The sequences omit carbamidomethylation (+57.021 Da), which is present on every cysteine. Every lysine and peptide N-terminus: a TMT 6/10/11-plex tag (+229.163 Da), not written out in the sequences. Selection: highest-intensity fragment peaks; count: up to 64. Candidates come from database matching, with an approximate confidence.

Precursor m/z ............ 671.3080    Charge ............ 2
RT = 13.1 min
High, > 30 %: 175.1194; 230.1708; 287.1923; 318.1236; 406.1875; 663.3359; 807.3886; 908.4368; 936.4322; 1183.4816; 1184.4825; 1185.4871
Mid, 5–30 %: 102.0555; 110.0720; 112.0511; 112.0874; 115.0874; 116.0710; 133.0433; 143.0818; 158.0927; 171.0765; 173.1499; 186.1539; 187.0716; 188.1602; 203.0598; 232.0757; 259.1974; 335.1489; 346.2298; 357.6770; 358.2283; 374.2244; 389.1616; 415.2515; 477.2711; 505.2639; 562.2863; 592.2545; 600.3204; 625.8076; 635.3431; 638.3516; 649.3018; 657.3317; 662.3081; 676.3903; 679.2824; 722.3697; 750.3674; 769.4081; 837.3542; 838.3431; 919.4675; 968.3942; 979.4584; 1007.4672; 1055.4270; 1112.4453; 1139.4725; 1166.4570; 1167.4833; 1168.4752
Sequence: GSMGTSGEACR
How sure: 99%
Other candidates: n/a
Formula: C48[13C]4H89N16[15N]O20S2
Theoretical neutral mass: 1340.6016 Da
Bonds covered: 10 of 10
Protein: Basement membrane-specific heparan sulfate proteoglycan core protein (HSPG2, P98160)
Location: 883-893
Neutral mass: 1340.601 Da
Residues the ladder does not order: none
Fragment matches:
102.0555,imm E
112.0874,imm R-NH3
133.0433,imm C(cam)
158.0927,y1-NH3
175.1194,y1
187.0716,int. GE
230.1708,intact tag
232.0757,int. AC
259.1974,a1
287.1923,b1
318.1236,y2-NH3
335.1489,y2
346.2298,a2
374.2244,b2
389.1616,y3-NH3
406.1875,y3
477.2711,a3
505.2639,b3
562.2863,b4
592.2545,y5
635.3431,a5
662.3081,precursor-H2O++
663.3359,b5
679.2824,y6
722.3697,a6
750.3674,b6
807.3886,b7
837.3542,y8
908.4368,a8
936.4322,b8
968.3942,y9
1007.4672,b9
1055.4270,y10

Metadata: Sample species: Homo sapiens. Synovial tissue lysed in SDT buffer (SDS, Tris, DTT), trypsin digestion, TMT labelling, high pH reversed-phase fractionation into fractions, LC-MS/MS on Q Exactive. Sample conditions: run type: fraction series; material: synovial tissue; mixed groups: rheumatoid arthritis pools and osteoarthritis pools; extract: high pH reversed-phase peptide fraction. Digestion: trypsin. Instrument: Q Exactive, HCD.